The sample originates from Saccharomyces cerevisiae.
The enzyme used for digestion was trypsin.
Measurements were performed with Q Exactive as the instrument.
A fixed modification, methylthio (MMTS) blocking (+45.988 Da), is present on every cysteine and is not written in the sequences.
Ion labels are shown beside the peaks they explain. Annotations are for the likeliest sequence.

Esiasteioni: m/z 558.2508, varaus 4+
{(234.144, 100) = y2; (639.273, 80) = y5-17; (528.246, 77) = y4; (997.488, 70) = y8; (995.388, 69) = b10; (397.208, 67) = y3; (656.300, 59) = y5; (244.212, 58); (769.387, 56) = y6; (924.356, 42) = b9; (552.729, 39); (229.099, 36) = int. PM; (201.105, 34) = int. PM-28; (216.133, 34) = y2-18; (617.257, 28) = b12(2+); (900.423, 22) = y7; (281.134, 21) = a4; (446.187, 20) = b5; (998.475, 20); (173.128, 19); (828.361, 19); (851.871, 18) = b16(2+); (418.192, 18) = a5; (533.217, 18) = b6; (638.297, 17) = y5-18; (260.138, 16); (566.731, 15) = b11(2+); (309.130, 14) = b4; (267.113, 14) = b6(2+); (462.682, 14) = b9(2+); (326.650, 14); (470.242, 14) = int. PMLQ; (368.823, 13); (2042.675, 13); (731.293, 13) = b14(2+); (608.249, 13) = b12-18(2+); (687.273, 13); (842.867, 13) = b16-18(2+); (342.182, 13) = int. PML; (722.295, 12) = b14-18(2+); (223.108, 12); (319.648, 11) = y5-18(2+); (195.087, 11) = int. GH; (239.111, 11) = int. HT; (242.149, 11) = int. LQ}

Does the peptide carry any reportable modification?
None.

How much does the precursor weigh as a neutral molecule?
The value is 2228.974 Da, the product of (m/z − 1.00728) and 4.

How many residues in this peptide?
Peptide length = 20 residues.

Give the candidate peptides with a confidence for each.
GGGHHSFEDAHTPMLQMYSK (firm)

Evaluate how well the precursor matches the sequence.
Compared with the calculated m/z (558.2506), the error amounts to +0.4 ppm.

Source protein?
Fatty acid synthase subunit beta (FAS1, P07149), residues 737 to 756.